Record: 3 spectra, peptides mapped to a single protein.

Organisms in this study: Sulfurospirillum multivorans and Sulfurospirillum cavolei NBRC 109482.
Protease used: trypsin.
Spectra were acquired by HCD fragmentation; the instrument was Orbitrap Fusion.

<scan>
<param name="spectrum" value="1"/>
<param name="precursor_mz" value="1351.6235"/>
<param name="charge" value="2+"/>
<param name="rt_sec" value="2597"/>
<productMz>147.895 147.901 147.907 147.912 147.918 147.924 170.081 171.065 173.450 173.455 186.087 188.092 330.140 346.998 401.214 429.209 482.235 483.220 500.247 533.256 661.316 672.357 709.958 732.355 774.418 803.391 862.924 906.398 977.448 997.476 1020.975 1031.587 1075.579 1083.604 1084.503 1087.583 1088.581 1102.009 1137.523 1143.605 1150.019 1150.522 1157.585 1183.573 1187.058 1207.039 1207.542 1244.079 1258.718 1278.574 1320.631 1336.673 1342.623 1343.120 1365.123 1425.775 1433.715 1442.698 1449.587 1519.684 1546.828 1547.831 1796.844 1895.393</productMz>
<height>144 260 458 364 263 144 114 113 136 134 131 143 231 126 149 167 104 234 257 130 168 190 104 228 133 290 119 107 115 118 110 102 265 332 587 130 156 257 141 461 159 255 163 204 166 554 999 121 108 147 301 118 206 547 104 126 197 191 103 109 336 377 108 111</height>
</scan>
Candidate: SGANVAYQDFSEIHVSGHAAQEEQK (prob. 99%)
Peak assignments: 330.140 = b4, 401.214 = a5, 429.209 = b5, 482.235 = b6-H2O, 483.220 = b6-NH3, 500.247 = b6, 533.256 = y4, 661.316 = y5, 732.355 = y6, 803.391 = y7, 906.398 = b9, 977.448 = b19-NH3(2+), 997.476 = y9, 1084.503 = y10, 1102.009 = y19(2+), 1137.523 = y20(2+), 1150.019 = b22(2+), 1150.522 = b22(2+) M+1, 1183.573 = y11, 1187.058 = y21(2+), 1244.079 = y22(2+), 1278.574 = b24(2+), 1320.631 = y12, 1342.623 = prec-H2O(2+), 1343.120 = prec-NH3(2+), 1433.715 = y13, 1519.684 = b14, 1796.844 = y16

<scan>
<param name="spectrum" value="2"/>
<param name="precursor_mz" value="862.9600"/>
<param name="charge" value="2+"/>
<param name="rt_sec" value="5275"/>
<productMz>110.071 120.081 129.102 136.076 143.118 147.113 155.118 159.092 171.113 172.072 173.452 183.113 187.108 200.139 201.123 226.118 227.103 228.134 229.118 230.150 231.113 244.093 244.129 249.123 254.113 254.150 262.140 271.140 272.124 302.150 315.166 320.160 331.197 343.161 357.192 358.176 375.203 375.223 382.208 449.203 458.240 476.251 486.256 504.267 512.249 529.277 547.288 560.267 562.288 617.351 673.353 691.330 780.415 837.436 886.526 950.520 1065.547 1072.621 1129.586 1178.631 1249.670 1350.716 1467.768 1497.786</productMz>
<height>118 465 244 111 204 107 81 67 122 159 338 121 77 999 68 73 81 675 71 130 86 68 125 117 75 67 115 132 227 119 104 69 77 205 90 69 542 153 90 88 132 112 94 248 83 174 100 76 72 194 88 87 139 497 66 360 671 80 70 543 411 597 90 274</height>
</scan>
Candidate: NLFTAIDLGYIELDK (prob. 99%)
Peak assignments: 120.081 = Imm-F, 129.102 = y1-H2O, 136.076 = Imm-Y, 143.118 = int LG-CO, 147.113 = y1, 171.113 = int LG, 200.139 = a2, 201.123 = int ID-CO, 228.134 = b2, 229.118 = int ID, 231.113 = int FT-H2O, 244.129 = y2-H2O, 249.123 = int FT, 262.140 = y2, 302.150 = int FTA-H2O, 320.160 = int FTA, 357.192 = b3-H2O, 358.176 = b3-NH3, 375.203 = b3, 375.223 = y3, 449.203 = int DLGY, 458.240 = b4-H2O, 476.251 = b4, 486.256 = y4-H2O, 504.267 = y4, 529.277 = b5-H2O, 547.288 = b5, 617.351 = y5, 780.415 = y6, 837.436 = y7, 950.520 = y8, 1065.547 = y9, 1178.631 = y10, 1249.670 = y11, 1497.786 = y13

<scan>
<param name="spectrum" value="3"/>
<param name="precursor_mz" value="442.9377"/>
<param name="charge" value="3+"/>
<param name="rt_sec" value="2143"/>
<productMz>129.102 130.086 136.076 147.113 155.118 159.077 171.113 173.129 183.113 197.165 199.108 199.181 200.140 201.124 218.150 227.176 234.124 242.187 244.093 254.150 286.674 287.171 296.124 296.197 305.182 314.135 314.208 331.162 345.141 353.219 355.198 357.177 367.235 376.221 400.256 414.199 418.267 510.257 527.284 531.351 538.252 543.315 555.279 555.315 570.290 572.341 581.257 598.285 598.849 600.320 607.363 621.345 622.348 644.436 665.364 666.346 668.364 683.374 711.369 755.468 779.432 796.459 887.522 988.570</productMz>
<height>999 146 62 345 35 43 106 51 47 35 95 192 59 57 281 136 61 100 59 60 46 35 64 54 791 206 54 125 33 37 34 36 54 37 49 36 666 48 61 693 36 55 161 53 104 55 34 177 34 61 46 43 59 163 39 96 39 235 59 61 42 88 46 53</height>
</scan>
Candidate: IKPTDQIIISAK (prob. 99%)
Peak assignments: 129.102 = y1-H2O, 130.086 = y1-NH3, 147.113 = y1, 159.077 = int SA, 171.113 = int PT-CO, 199.108 = int PT, 199.181 = int II-CO, 200.140 = y2-H2O, 201.124 = y2-NH3, 218.150 = y2, 227.176 = int II, 242.187 = b2, 244.093 = int DQ, 287.171 = y3-H2O, 296.124 = int PTD-H2O, 305.182 = y3, 314.135 = int PTD, 314.208 = y6-NH3(2+), 345.141 = int TDQ, 357.177 = int DQI, 400.256 = y4-H2O, 418.267 = y4, 531.351 = y5, 543.315 = y10(2+), 555.279 = int PTDQI, 555.315 = b5, 598.849 = y11-NH3(2+), 607.363 = y11(2+), 644.436 = y6, 665.364 = b6-H2O, 666.346 = b6-NH3, 668.364 = int PTDQII, 683.374 = b6, 755.468 = y7-NH3, 779.432 = b7-NH3, 796.459 = b7, 887.522 = y8, 988.570 = y9

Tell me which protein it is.
Ribonuclease J (rnj, A0AA86DYG5, Sulfurospirillum multivorans).

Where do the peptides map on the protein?
NLFTAIDLGYIELDK (334-348), IKPTDQIIISAK (393-404), SGANVAYQDFSEIHVSGHAAQEEQK (423-447).

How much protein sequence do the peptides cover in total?
In residues: 52 of 627, or 8%.